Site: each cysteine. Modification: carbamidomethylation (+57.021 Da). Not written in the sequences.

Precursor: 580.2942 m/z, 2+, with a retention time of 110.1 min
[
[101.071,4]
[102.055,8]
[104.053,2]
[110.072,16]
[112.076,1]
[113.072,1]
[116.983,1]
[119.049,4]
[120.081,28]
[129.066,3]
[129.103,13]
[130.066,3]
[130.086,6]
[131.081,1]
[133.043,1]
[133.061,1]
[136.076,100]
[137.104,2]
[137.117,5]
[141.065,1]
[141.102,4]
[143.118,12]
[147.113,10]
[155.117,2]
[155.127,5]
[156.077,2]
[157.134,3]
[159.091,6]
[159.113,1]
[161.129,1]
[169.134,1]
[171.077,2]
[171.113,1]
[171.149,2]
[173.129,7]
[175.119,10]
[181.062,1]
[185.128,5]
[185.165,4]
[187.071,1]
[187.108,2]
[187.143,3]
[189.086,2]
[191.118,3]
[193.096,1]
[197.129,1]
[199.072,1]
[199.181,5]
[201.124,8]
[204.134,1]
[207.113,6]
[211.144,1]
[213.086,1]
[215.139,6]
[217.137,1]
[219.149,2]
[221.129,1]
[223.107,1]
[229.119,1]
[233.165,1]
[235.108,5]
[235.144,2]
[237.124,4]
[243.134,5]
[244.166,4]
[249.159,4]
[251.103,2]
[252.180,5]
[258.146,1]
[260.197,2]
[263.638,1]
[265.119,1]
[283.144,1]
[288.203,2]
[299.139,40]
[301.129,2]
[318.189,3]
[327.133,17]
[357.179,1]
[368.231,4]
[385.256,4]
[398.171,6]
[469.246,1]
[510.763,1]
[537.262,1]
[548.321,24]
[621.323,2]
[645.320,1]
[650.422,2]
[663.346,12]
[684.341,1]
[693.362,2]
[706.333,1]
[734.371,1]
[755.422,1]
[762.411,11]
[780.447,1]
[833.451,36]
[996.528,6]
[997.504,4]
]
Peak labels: 175.119 [y1 +R] | 288.203 [y2 +L] | 385.256 [y3 +P] | 548.321 [y4 +Y] | 663.346 [y5 +N(deam)] | 762.411 [y6 +V] | 833.451 [y7 +A] | 327.133 [b2 +YY] | 398.171 [b3 +A] | 368.231 [y3-NH3] | 299.139 [a2] | 143.118 [int. AV-CO] | 171.113 [int. AV] | 207.113 [int. YA-CO] | 211.144 [int. PL] | 235.108 [int. YA] | 136.076 [immonium Y]
Top hit: YYAVN(deam)YPLR (prob. 0.99)
PTMs: deamidation on N5; Molecular formula: C56H78N12O15; Calculated mass: 1158.5710 Da; Error: +2.5 ppm; Matched intensity: 52%; Cleavages seen: 7 of 8; Protein: Histone deacetylase 1 (HDAC1, Q13547); Position in protein: 221-229; Species: Homo sapiens; Observed mass: 1158.574 Da; Order taken from the database: none

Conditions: Biological source: Homo sapiens. Sample conditions: material: formalin-fixed paraffin-embedded tumor tissue; clinical group: diffuse large B-cell lymphoma; mixed: patient tumor and super-SILAC cell line standard; extract: tryptic peptides, strong anion exchange fractionation. Cleaved with trypsin. The experiment used HCD for fragmentation.